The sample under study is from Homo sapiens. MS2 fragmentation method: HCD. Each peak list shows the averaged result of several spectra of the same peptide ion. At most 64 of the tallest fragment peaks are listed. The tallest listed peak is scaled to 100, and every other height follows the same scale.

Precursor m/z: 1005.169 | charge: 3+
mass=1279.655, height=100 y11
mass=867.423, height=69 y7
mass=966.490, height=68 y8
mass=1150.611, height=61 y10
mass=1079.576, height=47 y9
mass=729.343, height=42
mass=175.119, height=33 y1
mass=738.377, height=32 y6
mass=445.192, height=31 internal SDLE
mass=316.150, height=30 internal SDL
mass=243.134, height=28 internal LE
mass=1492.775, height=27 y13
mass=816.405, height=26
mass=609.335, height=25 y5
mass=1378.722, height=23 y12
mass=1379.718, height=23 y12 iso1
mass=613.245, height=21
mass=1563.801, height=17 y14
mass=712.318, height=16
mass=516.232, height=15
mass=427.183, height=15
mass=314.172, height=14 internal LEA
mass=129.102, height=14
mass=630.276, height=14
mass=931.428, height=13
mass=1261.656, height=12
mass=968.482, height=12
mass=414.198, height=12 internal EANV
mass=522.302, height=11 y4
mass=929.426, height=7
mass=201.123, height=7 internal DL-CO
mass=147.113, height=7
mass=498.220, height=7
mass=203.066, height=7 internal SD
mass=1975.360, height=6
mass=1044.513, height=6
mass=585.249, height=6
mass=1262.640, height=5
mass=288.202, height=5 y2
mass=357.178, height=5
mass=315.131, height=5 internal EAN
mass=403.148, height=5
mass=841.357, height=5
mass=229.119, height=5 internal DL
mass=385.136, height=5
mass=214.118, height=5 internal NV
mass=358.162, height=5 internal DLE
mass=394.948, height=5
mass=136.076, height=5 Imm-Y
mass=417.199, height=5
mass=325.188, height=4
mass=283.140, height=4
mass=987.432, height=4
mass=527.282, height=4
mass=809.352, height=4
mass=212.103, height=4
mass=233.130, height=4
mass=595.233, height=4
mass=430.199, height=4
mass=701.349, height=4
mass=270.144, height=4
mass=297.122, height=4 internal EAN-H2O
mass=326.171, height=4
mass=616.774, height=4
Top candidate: VDC(cam)AYLRKSDLEANVEALVEESSFLR
Posterior probability: 99%
Not ruled out: none found
Elemental formula: C130H209N35O45S | Cleavages seen: 13 of 25 | Species: Homo sapiens | Residues whose order the peaks leave open: V1-E12, S23-F24